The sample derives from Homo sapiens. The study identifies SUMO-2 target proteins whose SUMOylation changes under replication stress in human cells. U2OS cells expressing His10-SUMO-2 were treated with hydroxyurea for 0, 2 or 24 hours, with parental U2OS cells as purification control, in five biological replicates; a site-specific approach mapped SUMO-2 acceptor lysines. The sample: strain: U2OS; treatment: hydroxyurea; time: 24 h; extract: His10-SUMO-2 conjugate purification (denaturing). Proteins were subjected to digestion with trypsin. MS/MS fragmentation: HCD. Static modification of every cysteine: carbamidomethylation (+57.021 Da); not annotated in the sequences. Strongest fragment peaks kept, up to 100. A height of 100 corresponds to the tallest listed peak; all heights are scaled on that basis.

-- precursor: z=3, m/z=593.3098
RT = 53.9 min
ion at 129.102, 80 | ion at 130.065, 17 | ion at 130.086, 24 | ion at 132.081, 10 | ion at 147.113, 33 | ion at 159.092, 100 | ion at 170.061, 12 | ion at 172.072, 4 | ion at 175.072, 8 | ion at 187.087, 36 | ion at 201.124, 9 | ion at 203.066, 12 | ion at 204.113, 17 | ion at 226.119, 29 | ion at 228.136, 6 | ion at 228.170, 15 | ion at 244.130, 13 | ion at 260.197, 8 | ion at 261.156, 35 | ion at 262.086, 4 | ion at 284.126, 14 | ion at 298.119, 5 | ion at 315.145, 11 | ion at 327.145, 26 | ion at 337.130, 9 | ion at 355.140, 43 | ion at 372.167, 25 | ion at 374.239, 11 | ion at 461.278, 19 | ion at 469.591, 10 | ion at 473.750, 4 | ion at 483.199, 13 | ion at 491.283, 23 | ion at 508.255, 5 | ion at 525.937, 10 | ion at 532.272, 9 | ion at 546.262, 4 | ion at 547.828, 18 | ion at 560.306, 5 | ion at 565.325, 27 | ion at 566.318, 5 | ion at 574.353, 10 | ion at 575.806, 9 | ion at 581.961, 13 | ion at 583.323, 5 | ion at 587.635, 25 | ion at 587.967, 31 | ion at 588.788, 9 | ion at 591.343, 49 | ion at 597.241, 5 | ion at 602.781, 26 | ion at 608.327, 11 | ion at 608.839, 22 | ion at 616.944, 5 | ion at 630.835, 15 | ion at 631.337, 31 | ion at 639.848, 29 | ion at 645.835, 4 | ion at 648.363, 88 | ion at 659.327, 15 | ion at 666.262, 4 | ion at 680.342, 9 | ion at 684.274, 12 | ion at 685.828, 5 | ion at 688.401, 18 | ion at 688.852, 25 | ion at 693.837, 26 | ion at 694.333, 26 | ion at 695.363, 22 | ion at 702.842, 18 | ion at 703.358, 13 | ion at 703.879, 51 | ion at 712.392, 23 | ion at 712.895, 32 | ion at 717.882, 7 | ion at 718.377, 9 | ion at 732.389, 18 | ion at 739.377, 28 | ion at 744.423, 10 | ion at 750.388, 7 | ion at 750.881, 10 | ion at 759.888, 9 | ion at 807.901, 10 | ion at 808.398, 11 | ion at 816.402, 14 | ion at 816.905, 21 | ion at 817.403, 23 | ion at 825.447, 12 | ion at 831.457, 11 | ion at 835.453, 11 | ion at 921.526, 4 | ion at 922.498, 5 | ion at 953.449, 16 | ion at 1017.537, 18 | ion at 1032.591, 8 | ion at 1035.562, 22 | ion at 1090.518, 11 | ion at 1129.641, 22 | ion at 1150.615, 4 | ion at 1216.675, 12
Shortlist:
- [-17.0265]-QGWQNSIRHNLSLNK (confidence 0.99)
Modifications: cyclisation to pyroglutamate on the N-terminus
Monoisotopic mass: 1776.9020 Da
Precursor error: +3.1 ppm
Matched intensity: 60%
Backbone bonds with an ion: 12 of 14
Protein: Forkhead box protein G1 (FOXG1, P55316)
Protein positions: 223-237
Species: Homo sapiens
Peak annotations: 129.102 (y1-H2O) | 130.086 (y1-NH3) | 147.113 (y1) | 159.092 (imm. W) | 201.124 (internal-SI) | 228.136 (internal-NL) | 244.130 (y2-NH3) | 261.156 (y2) | 315.145 (internal-WQ) | 327.145 (a3) | 337.130 (b3-H2O) | 355.140 (b3) | 372.167 (internal-GWQ) | 374.239 (y3) | 483.199 (b4) | 491.283 (y8^2) | 547.828 (y9^2) | 574.353 (y5) | 587.635 (precursor-NH3^3) | 587.967 (precursor-NH3^3 M+1) | 591.343 (y10^2) | 597.241 (b5) | 602.781 (b10^2) | 639.848 (y11-NH3^2) | 648.363 (y11^2) | 659.327 (b11^2) | 666.262 (b6-H2O) | 684.274 (b6) | 688.401 (y6) | 693.837 (b12-H2O^2) | 694.333 (b12-NH3^2) | 702.842 (b12^2) | 703.879 (y12-NH3^2) | 712.392 (y12^2) | 712.895 (y12^2 M+1) | 750.388 (b13-H2O^2) | 807.901 (b14-NH3^2) | 808.398 (b14-NH3^2 M+1) | 816.402 (b14^2) | 816.905 (b14^2 M+1) | 817.403 (b14^2 M+2) | 953.449 (b8) | 1090.518 (b9)